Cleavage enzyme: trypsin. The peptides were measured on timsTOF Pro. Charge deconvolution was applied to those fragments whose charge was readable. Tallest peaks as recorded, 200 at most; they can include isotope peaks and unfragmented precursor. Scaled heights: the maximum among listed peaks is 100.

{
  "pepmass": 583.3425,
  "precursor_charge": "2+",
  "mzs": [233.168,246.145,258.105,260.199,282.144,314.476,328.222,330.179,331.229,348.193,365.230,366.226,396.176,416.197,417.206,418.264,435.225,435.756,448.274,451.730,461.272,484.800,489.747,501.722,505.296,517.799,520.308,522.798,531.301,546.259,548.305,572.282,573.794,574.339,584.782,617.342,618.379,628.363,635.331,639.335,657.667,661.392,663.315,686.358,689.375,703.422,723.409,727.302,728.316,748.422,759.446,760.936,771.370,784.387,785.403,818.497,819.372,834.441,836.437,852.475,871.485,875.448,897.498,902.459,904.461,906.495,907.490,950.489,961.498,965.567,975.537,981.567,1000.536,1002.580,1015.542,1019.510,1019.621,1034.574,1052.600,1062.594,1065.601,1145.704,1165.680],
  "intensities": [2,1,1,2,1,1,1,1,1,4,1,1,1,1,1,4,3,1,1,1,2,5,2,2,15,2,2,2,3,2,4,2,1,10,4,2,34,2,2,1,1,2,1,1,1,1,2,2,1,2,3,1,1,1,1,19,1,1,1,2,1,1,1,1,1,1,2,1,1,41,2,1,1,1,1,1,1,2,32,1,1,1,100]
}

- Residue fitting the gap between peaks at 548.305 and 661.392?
  They sit 113.087 apart, and that matches leucine or isoleucine (L/I) (residue mass 113.084).

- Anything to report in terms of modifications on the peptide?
  Yes. Reportable: lactylation on K4.

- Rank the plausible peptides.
  LSFK(lac)LSSALK - high, 90%

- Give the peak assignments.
  y2 (260.199) | y3 (331.229) | y4 (418.264) | y5 (505.296) | y6 (618.379) | y7 (818.497) | y8 (965.567) | y9 (1052.600) | b3 (348.193) | b4 (548.305) | b5 (661.392) | b6 (748.422) | b8 (906.495) | y9-H2O (1034.574) | y9-H2O²⁺ (517.799) | b3-H2O (330.179) | precursor-H2O²⁺ (574.339) | precursor (1165.680) | SFK(lac) internal (435.225) | FK(lac)L internal (461.272)

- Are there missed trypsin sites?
  Missed cleavages: none.

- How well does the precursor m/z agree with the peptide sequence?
  m/z (calc) = 583.3450; error = -4.3 ppm.

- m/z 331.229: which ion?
  That peak, m/z 331.229, is y3: the last 3 residues (ALK), charge 1+.